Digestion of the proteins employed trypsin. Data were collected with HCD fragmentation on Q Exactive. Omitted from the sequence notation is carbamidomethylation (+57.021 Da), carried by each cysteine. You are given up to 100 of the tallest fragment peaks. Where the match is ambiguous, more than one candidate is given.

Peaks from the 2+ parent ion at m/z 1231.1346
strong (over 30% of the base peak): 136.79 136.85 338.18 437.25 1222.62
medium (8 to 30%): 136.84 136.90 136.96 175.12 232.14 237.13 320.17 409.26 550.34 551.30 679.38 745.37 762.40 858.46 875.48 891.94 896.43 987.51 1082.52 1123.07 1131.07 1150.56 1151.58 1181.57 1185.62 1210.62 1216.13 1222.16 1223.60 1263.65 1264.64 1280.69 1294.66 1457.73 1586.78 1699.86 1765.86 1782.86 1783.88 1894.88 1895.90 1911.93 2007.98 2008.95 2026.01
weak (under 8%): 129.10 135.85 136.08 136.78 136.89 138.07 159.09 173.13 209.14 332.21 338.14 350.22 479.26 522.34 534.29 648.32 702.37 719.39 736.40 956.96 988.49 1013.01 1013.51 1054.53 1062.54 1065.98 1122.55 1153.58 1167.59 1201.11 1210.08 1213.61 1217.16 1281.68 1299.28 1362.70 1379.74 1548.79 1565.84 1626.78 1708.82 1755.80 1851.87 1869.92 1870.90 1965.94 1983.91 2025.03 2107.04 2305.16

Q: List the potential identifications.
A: SLHVLEGCWVLYELPNYRGR - 99%

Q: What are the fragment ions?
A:
ion	m/z
immonium Y	136.08
immonium W	159.09
a2	173.13
y1	175.12
int HV-CO	209.14
y2	232.14
int HV	237.13
b3-H2O	320.17
b3	338.18
int LHV	350.22
a4	409.26
b4	437.25
int HVLE	479.26
a5	522.34
y4-NH3	534.29
b5	550.34
y4	551.30
y5-NH3	648.32
b6	679.38
b7	736.40
y6-NH3	745.37
y6	762.40
y7-NH3	858.46
y7	875.48
y14(2+)	891.94
b8	896.43
y8-NH3	987.51
y16(2+)	1013.01
y16(2+) iso1	1013.51
y17(2+)	1062.54
b9	1082.52
y18-NH3(2+)	1122.55
y18(2+)	1131.07
y9-NH3	1150.56
a10	1153.58
y9	1167.59
b10	1181.57
prec-NH3(2+)	1222.62
y10-NH3	1263.65
y10	1280.69
b11	1294.66
y11-NH3	1362.70
y11	1379.74
b12	1457.73
y12-NH3	1548.79
y12	1565.84
b13	1586.78
b14	1699.86
y13-NH3	1708.82
y14-NH3	1765.86
y14	1782.86
y14 iso1	1783.88
y15-NH3	1894.88
y15	1911.93
y16-NH3	2007.98
y16	2025.03
y17-NH3	2107.04